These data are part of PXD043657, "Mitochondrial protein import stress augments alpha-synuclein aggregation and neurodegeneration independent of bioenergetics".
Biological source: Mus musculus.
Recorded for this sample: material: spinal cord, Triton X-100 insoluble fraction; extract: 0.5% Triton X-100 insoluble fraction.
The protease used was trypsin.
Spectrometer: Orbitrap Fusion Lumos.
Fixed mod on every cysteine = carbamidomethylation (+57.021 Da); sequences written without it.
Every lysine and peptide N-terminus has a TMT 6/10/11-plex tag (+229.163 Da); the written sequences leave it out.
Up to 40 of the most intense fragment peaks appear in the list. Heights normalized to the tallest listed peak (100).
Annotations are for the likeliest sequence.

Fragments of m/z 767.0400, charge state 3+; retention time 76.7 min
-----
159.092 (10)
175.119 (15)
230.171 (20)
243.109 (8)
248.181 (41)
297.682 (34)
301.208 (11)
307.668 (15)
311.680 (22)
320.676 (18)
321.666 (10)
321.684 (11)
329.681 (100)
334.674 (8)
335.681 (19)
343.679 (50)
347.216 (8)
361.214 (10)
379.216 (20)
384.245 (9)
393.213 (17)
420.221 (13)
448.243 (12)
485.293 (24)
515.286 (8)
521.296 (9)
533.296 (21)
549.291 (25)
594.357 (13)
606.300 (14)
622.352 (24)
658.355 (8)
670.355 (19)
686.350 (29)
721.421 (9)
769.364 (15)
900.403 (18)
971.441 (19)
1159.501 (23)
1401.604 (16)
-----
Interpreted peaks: 343.679 is b4++ | 686.350 is b4 | 549.291 is b3 | 485.293 is b3-CH4SO | 622.352 is b4-CH4SO | 1159.501 is y10 | 230.171 is whole tag | 971.441 is y8 | 900.403 is y7 | 393.213 is b5++ | 1401.604 is y12 | 175.119 is y1 | 769.364 is y6 | 606.300 is y5 | 420.221 is y4 | 448.243 is b2 | 301.208 is b1 | 159.092 is immonium W | 721.421 is b5-CH4SO | 384.245 is b2-CH4SO | 521.296 is a3 | 334.674 is b4-H2O++ | 658.355 is a4
Plausible peptides:
1. AM[Oxidation]THVINQGMAMYWGTSR [firm]
Error: +3.1 ppm | Intensity explained: 51% | Measured neutral mass: 2298.098 Da